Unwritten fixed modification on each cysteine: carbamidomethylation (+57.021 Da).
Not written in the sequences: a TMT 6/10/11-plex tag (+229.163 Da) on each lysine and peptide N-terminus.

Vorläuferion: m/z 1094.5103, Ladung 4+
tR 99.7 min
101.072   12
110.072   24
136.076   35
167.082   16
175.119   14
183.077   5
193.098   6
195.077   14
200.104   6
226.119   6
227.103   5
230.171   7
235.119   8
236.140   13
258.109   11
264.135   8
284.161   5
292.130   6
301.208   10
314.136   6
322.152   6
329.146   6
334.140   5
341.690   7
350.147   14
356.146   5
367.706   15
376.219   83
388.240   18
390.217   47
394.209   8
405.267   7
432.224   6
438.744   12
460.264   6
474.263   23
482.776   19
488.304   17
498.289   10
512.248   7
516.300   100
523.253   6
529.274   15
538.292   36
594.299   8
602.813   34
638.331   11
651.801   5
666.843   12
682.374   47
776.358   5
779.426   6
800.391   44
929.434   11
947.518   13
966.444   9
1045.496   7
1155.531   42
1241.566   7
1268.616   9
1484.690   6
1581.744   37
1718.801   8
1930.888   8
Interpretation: ASQPS[+79.9663]PPAQEAGYSTLAQSYTPDHPSELPEEPSSPQER
Reliability: fairly high
Could also be: none
Formula: C182[13C]4H282N48[15N]O71P; Calculated monoisotopic mass: 4373.9804 Da; Error: +7.2 ppm; Share of listed intensity explained: 59%; Cleavages seen: 15 of 37; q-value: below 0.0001; Protein: Microtubule-associated protein 2 (Map2, P20357); Protein's organism: Mus musculus; Observed mass: 4374.012 Da
Fragment annotation: {"101.07": "imm Q", "110.07": "imm H", "136.08": "imm Y", "175.12": "y1", "200.10": "int AQ", "226.12": "int QP", "227.10": "int PE", "230.17": "cleaved tag", "235.12": "int HP", "258.11": "int QE", "292.13": "int AGY", "301.21": "b1", "314.14": "int TPD", "322.15": "int HPS", "329.15": "int AQE", "350.15": "int PDH", "356.15": "int PEE", "388.24": "b2", "394.21": "int PPAQ", "432.22": "y3", "488.30": "a3", "498.29": "b3-H2O", "512.25": "y4-NH3", "516.30": "b3", "523.25": "int PPAQE", "529.27": "y4", "682.37": "b5-H3PO4", "779.43": "b6-H3PO4", "800.39": "y7", "929.43": "y8", "947.52": "b8-H3PO4", "1045.50": "b8", "1155.53": "y10", "1268.62": "y11", "1484.69": "y13", "1581.74": "y14", "1718.80": "y15", "1930.89": "y17"}

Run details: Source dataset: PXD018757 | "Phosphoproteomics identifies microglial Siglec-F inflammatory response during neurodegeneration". The material is from Mus musculus. Conditions of this sample: method: TMT labelled, phosphopeptide enrichment, LC-MS/MS. Proteins were subjected to digestion with trypsin. MS2 fragmentation method: HCD.